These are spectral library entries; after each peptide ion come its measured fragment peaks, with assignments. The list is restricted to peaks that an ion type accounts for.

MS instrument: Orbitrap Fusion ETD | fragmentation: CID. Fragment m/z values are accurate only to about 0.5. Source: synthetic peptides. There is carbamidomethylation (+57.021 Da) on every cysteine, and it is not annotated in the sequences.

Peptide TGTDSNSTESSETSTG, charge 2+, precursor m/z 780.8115
581.1   938 [y6]
582.2   438 [y6 iso1]
668.3   4557 [y7]
669.3   1121 [y7 iso1]
764.3   2782 [b8]
765.4   752 [b8 iso1]
771.9   9999 [parent-H2O++]
797.3   1219 [y8]
798.4   587 [y8 iso1]
875.3   976 [b9-H2O]
876.4   584 [b9-H2O iso1]
893.3   5059 [b9]
894.4   1113 [b9 iso1]
898.3   937 [y9]
980.4   1214 [b10]
1067.5   1014 [b11]
1196.5   2109 [b12]
1197.4   880 [b12 iso1]
1297.5   1447 [b13]
1298.5   611 [b13 iso1]
Confidence: almost certain, 99%

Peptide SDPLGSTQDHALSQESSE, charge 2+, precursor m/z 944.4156
451.2   535 [y4]
470.2   519 [b5]
666.3   1847 [y6]
667.3   759 [y6 iso1]
758.4   737 [a8]
779.4   547 [y7]
784.0   3701 [b15++]
786.4   962 [b8]
827.5   2671 [b16++]
843.5   9999 [y16++]
870.9   2544 [b17++]
901.4   1335 [b9]
935.6   6163 [parent-H2O++]
1102.5   1039 [y10]
1109.5   732 [b11]
1222.5   5806 [b12]
1223.5   1658 [b12 iso1]
1230.4   580 [y11]
1309.5   1441 [b13]
1331.5   761 [y12]
1400.6   702 [y13-H2O]
1418.5   893 [y13]
1437.6   1426 [b14]
1438.6   647 [b14 iso1]
1475.6   1520 [y14]
1476.6   696 [y14 iso1]
1566.6   623 [b15]
Confidence: almost certain, 99%